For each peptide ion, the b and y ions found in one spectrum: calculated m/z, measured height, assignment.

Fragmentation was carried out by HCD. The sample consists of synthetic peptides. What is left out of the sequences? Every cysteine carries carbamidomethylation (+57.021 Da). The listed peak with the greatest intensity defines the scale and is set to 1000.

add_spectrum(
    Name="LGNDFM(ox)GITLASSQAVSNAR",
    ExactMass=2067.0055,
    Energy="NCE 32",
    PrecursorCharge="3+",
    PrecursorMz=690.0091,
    data=[(171.113, 54, "b2"), (175.119, 251, "y1"), (246.156, 92, "y2"), (273.653, 3, "y5^2+"), (285.156, 33, "b3"), (309.172, 27, "y6^2+"), (360.199, 109, "y3"), (373.201, 87, "y7^2+"), (400.183, 119, "b4"), (416.717, 3, "y8^2+"), (447.231, 520, "y4"), (546.299, 794, "y5"), (617.337, 1000, "y6"), (694.286, 44, "b6"), (745.395, 207, "y7"), (751.308, 56, "b7"), (832.427, 281, "y8"), (864.392, 54, "b8"), (892.436, 6, "y17^2+"), (919.459, 477, "y9"), (965.440, 113, "b9"), (990.496, 211, "y10"), (1078.524, 38, "b10"), (1103.580, 31, "y11"), (1149.561, 41, "b11"), (1204.628, 24, "y12")]
)

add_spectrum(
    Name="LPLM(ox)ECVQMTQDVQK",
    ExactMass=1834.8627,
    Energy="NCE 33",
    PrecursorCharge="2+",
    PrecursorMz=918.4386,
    data=[(147.113, 543, "y1"), (211.144, 1000, "b2"), (275.171, 699, "y2"), (324.228, 306, "b3"), (374.240, 416, "y3"), (471.264, 255, "b4"), (489.267, 469, "y4"), (600.306, 292, "b5"), (617.325, 337, "y5"), (718.373, 745, "y6"), (760.337, 148, "b6"), (849.413, 671, "y7"), (977.472, 711, "y8"), (1076.541, 513, "y9")]
)

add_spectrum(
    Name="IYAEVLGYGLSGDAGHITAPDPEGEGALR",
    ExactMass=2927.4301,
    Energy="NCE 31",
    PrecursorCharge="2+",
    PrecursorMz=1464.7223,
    data=[(175.119, 114, "y1"), (277.155, 101, "b2"), (288.203, 16, "y2"), (348.192, 49, "b3"), (359.240, 23, "y3"), (416.262, 133, "y4"), (477.234, 130, "b4"), (545.304, 18, "y5"), (576.303, 100, "b5"), (602.326, 104, "y6"), (689.387, 57, "b6"), (731.368, 8, "y7"), (746.408, 40, "b7"), (760.379, 33, "y15^2+"), (828.421, 1000, "y8"), (853.411, 19, "y17^2+"), (909.457, 91, "b18^2+"), (909.472, 91, "b8"), (943.448, 9, "y9"), (966.493, 16, "b9"), (1010.490, 26, "y21^2+"), (1040.501, 371, "y10"), (1079.577, 27, "b10"), (1111.538, 184, "y11"), (1120.533, 40, "y23^2+"), (1166.609, 21, "b11"), (1177.075, 20, "y24^2+"), (1212.585, 259, "y12"), (1226.609, 31, "y25^2+"), (1325.670, 90, "y13"), (1326.649, 81, "y27^2+"), (1338.658, 42, "b13"), (1409.695, 12, "b14"), (1462.729, 8, "y14"), (1466.716, 487, "b15"), (1519.750, 15, "y15"), (1590.787, 25, "y16"), (1603.775, 47, "b16"), (1705.814, 4, "y17"), (1716.859, 89, "b17"), (1762.835, 51, "y18"), (1817.907, 12, "b18"), (1849.868, 13, "y19"), (1888.944, 72, "b19"), (1962.952, 7, "y20")]
)

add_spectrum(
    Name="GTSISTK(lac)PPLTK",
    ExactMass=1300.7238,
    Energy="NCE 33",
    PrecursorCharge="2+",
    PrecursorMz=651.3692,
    data=[(147.113, 177, "y1"), (159.076, 36, "b2"), (246.108, 44, "b3"), (248.160, 51, "y2"), (359.193, 24, "b4"), (361.245, 15, "y3"), (378.237, 18, "y6^2+"), (458.297, 101, "y4"), (472.277, 19, "y8^2+"), (555.350, 1000, "y5"), (755.466, 144, "y6"), (856.514, 128, "y7"), (943.546, 570, "y8"), (1056.630, 58, "y9"), (1143.662, 41, "y10")]
)

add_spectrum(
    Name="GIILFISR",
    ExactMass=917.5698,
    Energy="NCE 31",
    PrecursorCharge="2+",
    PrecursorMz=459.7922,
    data=[(171.113, 354, "b2"), (175.119, 238, "y1"), (261.655, 18, "y4^2+"), (262.151, 123, "y2"), (284.197, 392, "b3"), (374.739, 17, "y6^2+"), (375.235, 265, "y3"), (397.281, 20, "b4"), (522.303, 1000, "y4"), (544.349, 81, "b5"), (635.388, 883, "y5"), (748.472, 508, "y6")]
)

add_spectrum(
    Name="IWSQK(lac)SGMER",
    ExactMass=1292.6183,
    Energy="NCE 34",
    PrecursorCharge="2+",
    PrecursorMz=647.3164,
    data=[(175.119, 408, "y1"), (300.171, 138, "b2"), (304.162, 98, "y2"), (387.203, 25, "b3"), (492.223, 70, "y4"), (579.255, 218, "y5"), (590.774, 15, "y9^2+"), (779.372, 197, "y6"), (859.431, 20, "b7"), (907.430, 141, "y7"), (994.462, 1000, "y8"), (1119.514, 21, "b9"), (1180.542, 114, "y9")]
)

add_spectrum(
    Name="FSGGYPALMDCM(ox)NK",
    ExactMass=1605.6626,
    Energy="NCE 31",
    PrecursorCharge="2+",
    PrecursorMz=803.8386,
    data=[(147.113, 690, "y1"), (235.108, 737, "b2"), (292.129, 159, "b3"), (349.151, 1000, "b4"), (408.191, 222, "y3"), (499.709, 37, "y8^2+"), (512.214, 347, "b5"), (609.267, 52, "b6"), (658.278, 87, "y11^2+"), (680.304, 99, "b7"), (730.304, 44, "y13^2+"), (793.388, 70, "b8"), (1315.548, 62, "y11"), (1372.569, 18, "y12")]
)

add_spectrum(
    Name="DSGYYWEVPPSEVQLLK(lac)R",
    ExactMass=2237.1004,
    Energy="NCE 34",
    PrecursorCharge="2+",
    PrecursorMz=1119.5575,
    data=[(175.119, 161, "y1"), (375.235, 31, "y2"), (423.151, 39, "b4"), (586.214, 48, "b5"), (619.859, 91, "y10^2+"), (901.336, 42, "b7"), (1141.658, 94, "y9"), (1238.710, 1000, "y10"), (1337.779, 112, "y11"), (1466.821, 82, "y12"), (1652.901, 52, "y13")]
)

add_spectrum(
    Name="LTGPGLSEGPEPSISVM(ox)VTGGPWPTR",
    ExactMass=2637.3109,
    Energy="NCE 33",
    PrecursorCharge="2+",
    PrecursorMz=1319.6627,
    data=[(175.119, 375, "y1"), (215.139, 114, "b2"), (272.160, 91, "b3"), (276.167, 95, "y2"), (369.213, 78, "b4"), (373.219, 969, "y3"), (426.235, 561, "b5"), (539.319, 332, "b6"), (559.299, 138, "y4"), (626.351, 104, "b7"), (656.352, 340, "y5"), (713.373, 371, "y6"), (755.393, 176, "b8"), (770.394, 978, "y7"), (800.911, 135, "y15^2+"), (871.442, 1000, "y8"), (970.510, 575, "y9"), (1038.510, 195, "b11"), (1117.546, 290, "y10"), (1216.614, 256, "y11"), (1303.646, 721, "y12"), (1416.730, 166, "y13"), (1503.762, 118, "y14"), (1600.815, 785, "y15"), (1826.911, 251, "y17"), (1883.932, 264, "y18")]
)

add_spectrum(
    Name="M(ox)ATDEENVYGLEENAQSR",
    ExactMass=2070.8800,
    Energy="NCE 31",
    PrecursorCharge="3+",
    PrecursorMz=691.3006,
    data=[(175.119, 485, "y1"), (219.080, 103, "b2"), (231.127, 69, "y4^2+"), (262.151, 464, "y2"), (320.127, 27, "b3"), (390.210, 186, "y3"), (435.154, 109, "b4"), (461.247, 354, "y4"), (564.197, 160, "b5"), (575.290, 646, "y5"), (583.775, 90, "y10^2+"), (693.240, 129, "b6"), (704.332, 941, "y6"), (807.283, 522, "b7"), (833.375, 903, "y7"), (906.351, 549, "b8"), (946.459, 240, "y8"), (1003.480, 1000, "y9"), (1126.436, 94, "b10"), (1166.544, 564, "y10"), (1239.520, 14, "b11")]
)

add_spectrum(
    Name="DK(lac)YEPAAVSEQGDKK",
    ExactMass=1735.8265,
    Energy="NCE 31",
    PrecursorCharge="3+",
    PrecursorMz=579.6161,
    data=[(147.113, 222, "y1"), (275.208, 212, "y2"), (316.150, 458, "b2"), (388.677, 15, "b6^2+"), (396.198, 55, "y7^2+"), (445.733, 75, "y8^2+"), (447.256, 70, "y4"), (473.729, 11, "b8^2+"), (479.214, 147, "b3"), (481.251, 88, "y9^2+"), (516.770, 95, "y10^2+"), (517.245, 64, "b9^2+"), (565.296, 1000, "y11^2+"), (575.315, 49, "y5"), (608.256, 219, "b4"), (629.817, 19, "y12^2+"), (674.307, 8, "b12^2+"), (704.357, 76, "y6"), (711.349, 51, "y13^2+"), (776.346, 66, "b6"), (791.389, 517, "y7"), (811.407, 4, "y14^2+"), (847.383, 126, "b7"), (890.458, 161, "y8"), (946.452, 28, "b8"), (961.495, 179, "y9"), (1032.532, 66, "y10"), (1033.484, 10, "b9"), (1129.585, 174, "y11")]
)

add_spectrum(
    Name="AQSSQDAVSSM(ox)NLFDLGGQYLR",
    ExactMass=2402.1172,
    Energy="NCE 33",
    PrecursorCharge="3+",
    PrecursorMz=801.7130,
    data=[(175.119, 228, "y1"), (200.103, 254, "b2"), (287.135, 67, "b3"), (288.203, 186, "y2"), (374.167, 28, "b4"), (451.266, 101, "y3"), (502.226, 28, "b5"), (579.325, 38, "y4"), (617.253, 51, "b6"), (636.346, 246, "y5"), (688.290, 100, "b7"), (693.368, 923, "y6"), (787.358, 126, "b8"), (806.452, 643, "y7"), (874.390, 35, "b9"), (921.479, 735, "y8"), (961.422, 18, "b10"), (1068.547, 1000, "y9"), (1181.631, 113, "y10"), (1222.500, 27, "b12"), (1295.674, 127, "y11"), (1335.584, 14, "b13"), (1616.774, 28, "y14")]
)